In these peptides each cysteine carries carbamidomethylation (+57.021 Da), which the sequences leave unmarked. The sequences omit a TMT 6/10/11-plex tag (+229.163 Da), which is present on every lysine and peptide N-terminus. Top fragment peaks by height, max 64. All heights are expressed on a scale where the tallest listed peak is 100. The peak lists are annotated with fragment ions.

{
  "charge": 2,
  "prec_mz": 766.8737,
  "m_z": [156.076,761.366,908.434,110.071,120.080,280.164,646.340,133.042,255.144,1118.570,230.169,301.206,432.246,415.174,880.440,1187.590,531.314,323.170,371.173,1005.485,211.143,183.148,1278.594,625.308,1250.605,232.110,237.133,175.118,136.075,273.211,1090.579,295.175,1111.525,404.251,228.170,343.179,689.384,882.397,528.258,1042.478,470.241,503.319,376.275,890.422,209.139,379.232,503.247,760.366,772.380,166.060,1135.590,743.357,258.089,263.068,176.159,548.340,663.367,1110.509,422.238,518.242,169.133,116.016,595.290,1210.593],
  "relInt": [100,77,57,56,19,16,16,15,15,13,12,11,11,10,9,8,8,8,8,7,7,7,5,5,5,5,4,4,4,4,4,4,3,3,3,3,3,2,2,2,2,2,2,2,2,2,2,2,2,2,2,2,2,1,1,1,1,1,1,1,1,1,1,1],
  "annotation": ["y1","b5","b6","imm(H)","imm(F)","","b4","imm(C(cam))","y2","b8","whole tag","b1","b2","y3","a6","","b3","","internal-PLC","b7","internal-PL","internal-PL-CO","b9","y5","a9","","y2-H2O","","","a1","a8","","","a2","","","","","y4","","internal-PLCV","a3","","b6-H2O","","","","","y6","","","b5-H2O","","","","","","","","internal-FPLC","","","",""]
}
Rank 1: AMVDDFPLCVH, firm
Molecular formula: C65[13C]4H106N15[15N]O19S2 | Theoretical neutral mass: 1531.7366 Da | Intensity explained: 84% | Backbone bonds with an ion: 10 of 10 | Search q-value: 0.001 | Source protein: 60S ribosomal protein L10 (NEMVEDRAFT_v1g178746, A7RJH6)

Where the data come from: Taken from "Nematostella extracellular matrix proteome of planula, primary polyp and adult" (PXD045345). The sample material stems from Nematostella vectensis. Experimental condition: material: decellularized mesoglea (extracellular matrix). The proteins had been digested by trypsin. Run on Q Exactive.